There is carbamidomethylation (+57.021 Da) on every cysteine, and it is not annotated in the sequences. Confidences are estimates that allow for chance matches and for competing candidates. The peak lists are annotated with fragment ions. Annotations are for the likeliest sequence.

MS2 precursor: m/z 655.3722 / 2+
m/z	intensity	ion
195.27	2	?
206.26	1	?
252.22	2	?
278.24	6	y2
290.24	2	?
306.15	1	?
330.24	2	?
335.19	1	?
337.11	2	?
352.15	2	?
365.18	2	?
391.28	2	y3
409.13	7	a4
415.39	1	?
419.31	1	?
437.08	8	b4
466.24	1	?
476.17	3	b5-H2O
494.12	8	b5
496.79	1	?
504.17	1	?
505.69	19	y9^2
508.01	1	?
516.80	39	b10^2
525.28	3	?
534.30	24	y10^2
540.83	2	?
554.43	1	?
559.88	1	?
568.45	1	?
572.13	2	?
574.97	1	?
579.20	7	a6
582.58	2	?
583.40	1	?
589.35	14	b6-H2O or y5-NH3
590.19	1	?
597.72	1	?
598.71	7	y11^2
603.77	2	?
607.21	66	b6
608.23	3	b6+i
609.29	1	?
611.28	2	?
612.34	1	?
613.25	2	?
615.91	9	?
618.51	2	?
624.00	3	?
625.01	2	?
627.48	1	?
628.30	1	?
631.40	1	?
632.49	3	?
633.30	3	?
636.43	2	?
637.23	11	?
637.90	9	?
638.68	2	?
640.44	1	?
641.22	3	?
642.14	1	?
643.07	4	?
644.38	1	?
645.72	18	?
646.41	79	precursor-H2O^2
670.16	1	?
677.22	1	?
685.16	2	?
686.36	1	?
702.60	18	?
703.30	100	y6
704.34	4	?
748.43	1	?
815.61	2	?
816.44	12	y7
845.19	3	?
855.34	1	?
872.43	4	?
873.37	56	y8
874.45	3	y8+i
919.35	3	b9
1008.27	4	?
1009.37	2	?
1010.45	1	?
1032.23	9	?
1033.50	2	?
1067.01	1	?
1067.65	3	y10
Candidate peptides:
- LEGHGLPTNLPR[+6.0201] - 99%
Chemical formula: C51[13C]6H94N18O17 | Precursor mass error: +4.0 ppm | Explained intensity: 72% | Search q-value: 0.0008 | Observed mass: 1308.730 Da | Stretches of unproven order: P7-N9, P11-R12

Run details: Sampled organism(s): Mus musculus. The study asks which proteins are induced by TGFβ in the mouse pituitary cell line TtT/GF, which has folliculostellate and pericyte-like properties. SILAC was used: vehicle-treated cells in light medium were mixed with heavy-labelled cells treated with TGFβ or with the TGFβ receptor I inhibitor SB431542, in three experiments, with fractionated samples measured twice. enzyme=trypsin. Data were collected on LTQ Orbitrap. Fragments were measured at unit resolution, so match them within 0.5 m/z.